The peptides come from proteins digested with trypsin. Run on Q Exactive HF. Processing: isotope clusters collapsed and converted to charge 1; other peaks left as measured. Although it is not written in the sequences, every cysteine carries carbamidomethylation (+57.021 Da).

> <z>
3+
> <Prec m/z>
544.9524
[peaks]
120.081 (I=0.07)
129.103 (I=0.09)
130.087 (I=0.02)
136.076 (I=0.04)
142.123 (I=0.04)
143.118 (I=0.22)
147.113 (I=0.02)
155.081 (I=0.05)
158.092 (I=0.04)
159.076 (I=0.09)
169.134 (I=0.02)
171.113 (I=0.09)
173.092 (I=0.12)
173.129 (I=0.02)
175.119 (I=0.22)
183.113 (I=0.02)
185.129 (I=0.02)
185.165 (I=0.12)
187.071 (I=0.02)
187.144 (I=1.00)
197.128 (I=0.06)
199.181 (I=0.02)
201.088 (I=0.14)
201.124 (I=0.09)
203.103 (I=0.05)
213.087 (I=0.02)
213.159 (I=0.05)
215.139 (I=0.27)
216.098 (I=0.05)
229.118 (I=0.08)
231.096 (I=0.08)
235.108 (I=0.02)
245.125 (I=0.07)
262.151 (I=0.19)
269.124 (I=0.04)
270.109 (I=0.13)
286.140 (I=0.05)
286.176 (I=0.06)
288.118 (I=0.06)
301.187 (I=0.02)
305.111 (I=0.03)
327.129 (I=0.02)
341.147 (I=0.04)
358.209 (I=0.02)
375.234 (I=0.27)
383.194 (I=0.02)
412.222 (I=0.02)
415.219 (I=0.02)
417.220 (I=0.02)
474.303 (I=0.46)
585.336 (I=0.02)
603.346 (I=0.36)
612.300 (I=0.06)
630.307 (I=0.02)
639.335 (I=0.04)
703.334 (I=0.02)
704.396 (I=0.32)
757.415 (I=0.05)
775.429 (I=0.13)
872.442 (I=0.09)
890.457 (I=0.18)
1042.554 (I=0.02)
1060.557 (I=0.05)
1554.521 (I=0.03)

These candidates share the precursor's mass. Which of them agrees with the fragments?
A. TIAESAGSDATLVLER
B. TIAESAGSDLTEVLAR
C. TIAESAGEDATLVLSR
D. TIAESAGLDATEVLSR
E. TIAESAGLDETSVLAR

D, peptide TIAESAGLDATEVLSR. Looking at matched b and y ions, we get 6 for A, 6 for B, 9 for C, 13 for D and 8 for E.

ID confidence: 0.99
Matched peaks:
175.119: y1
262.151: y2
375.234: y3
474.303: y4
603.346: y5
704.396: y6
775.429: y7
890.457: y8
1060.557: y10
215.139: b2
286.176: b3
415.219: b4
630.307: b7
158.092: y1-NH3
245.125: y2-NH3
358.209: y3-NH3
585.336: y5-H2O
757.415: y7-H2O
872.442: y8-H2O
1042.554: y10-H2O
197.128: b2-H2O
612.300: b7-H2O
187.144: a2
143.118: internal GL-CO
155.081: internal AT-H2O
159.076: internal SA
171.113: internal GL
173.092: internal AT
173.129: internal LS-CO
183.113: internal LS-H2O
185.129: internal IA
185.165: internal VL-CO
187.071: internal DA
201.088: internal AE
201.124: internal LS
203.103: internal TE-CO
213.087: internal TE-H2O
213.159: internal VL
216.098: internal SAG
229.118: internal LD
231.096: internal TE
270.109: internal AES-H2O
286.140: internal GLD
288.118: internal AES